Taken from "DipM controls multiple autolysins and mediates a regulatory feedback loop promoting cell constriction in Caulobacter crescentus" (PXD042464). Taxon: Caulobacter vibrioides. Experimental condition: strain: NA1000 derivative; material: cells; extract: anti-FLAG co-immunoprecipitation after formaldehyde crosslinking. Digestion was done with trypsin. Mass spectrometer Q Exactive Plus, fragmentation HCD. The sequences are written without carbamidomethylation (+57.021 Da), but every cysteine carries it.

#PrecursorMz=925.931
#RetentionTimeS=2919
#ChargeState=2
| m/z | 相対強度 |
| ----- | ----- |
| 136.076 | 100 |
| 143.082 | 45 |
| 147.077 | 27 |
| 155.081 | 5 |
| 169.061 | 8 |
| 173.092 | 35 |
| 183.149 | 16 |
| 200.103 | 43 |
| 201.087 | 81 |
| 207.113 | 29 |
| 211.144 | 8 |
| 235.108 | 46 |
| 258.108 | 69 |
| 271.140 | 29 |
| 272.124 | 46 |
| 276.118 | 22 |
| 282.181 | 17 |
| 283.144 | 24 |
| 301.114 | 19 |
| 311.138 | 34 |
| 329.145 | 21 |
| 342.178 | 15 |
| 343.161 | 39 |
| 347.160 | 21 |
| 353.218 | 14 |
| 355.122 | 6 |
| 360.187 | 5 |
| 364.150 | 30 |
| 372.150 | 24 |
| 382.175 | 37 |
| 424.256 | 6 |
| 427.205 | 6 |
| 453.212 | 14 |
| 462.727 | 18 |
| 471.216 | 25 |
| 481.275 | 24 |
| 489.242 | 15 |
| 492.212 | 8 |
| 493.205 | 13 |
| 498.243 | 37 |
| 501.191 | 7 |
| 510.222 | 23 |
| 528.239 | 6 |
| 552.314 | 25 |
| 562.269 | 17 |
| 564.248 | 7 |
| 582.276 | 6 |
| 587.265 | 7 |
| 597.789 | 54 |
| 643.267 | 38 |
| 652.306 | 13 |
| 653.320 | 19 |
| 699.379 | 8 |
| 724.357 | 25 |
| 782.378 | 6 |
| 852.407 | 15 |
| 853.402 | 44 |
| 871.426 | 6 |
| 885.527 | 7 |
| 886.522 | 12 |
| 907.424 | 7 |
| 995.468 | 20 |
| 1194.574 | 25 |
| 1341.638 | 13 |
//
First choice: AAEAQGDPIAAQAFYAEGA 99%
Mods: none
Chemical formula: C81H119N21O29
Calculated monoisotopic mass: 1849.8483 Da
Share of listed intensity explained: 78%
Bonds covered: 13 of 18
Protein match: Soluble lytic murein transglycosylase SdpA (sdpA, A0A0H3C7P1)
Protein's organism: Caulobacter vibrioides
Precursor neutral mass: 1849.847 Da
Peptide ends: one end was not made by the enzyme
Order not shown by the fragments: P8-I9, Q12-A13, G18-A19
Ions assigned: {"136.076": "Imm-Y", "143.082": "b(2)", "147.077": "y(2)", "173.092": "int(AE-CO)", "183.149": "int(PI-CO)", "200.103": "int(AQ)", "201.087": "int(AE)", "207.113": "int(YA-CO)", "211.144": "int(PI)", "235.108": "int(YA)", "258.108": "y(3)-H2O", "271.140": "int(AAQ)", "272.124": "b(3)", "276.118": "y(3)", "282.181": "int(PIA)", "283.144": "int(FY-CO)", "301.114": "int(QGD)", "311.138": "int(FY)", "329.145": "y(4)-H2O", "342.178": "int(AAQA)", "343.161": "b(4)", "347.160": "y(4)", "353.218": "int(PIAA)", "364.150": "int(YAE)", "372.150": "int(AQGD)", "382.175": "int(AFY)", "453.212": "b(5)-H2O", "471.216": "b(5)", "481.275": "int(PIAAQ)", "492.212": "y(5)-H2O", "510.222": "y(5)", "528.239": "b(6)", "552.314": "int(PIAAQA)", "643.267": "b(7)", "853.402": "b(9)", "907.424": "b(10)-NH3", "995.468": "b(11)", "1194.574": "b(13)", "1341.638": "b(14)"}